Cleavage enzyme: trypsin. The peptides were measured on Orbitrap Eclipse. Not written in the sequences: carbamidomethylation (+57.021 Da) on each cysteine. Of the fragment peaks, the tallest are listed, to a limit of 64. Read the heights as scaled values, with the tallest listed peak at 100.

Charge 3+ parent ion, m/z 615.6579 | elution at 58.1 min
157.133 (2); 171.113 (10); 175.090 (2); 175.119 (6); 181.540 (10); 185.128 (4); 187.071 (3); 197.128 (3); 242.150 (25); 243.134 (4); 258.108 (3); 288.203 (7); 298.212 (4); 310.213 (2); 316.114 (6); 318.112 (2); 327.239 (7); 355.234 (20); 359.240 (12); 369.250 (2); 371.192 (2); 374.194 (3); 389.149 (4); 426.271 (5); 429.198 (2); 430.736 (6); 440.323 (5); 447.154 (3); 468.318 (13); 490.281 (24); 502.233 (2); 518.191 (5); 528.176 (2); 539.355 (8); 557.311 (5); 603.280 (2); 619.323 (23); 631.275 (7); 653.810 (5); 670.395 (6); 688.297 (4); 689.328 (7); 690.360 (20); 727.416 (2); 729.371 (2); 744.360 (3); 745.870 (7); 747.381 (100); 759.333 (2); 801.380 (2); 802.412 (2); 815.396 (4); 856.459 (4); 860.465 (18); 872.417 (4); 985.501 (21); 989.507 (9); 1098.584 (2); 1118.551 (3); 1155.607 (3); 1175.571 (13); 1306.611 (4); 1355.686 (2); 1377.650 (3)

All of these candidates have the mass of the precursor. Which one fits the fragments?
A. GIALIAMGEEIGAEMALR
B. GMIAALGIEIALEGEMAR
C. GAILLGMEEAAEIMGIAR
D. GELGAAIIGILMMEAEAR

A
In terms of matched b and y ions, the counts are 31 for A, 6 for B, 12 for C and 2 for D.

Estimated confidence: 99%
Matched peaks:
747.381,y7
242.150,b3
490.281,y4
619.323,y5
985.501,b10
355.234,b4
690.360,y6
860.465,y8
1175.571,y11
468.318,b5
359.240,y3
171.113,b2
989.507,y9
539.355,b6
288.203,y2
689.328,y13^2+
745.870,y14^2+
327.239,a4
175.119,y1
430.736,y8^2+
670.395,b7
316.114,int(GEE)
653.810,y12^2+
440.323,a5
856.459,b9
185.128,int(IA)
1306.611,y12
298.212,int(IAL)
389.149,int(AMGE)
243.134,int(EI)
1118.551,y10
187.071,int(GE)
1155.607,b12
1377.650,y13
447.154,int(MGEE)
258.108,int(GAE)
374.194,y7^2+
802.412,y15^2+
369.250,int(ALIA)
318.112,int(MGE)
727.416,b8
729.371,y7-18
1098.584,b11
1355.686,b14
157.133,int(IA-28)
371.192,int(EIGA)
429.198,int(GEEI)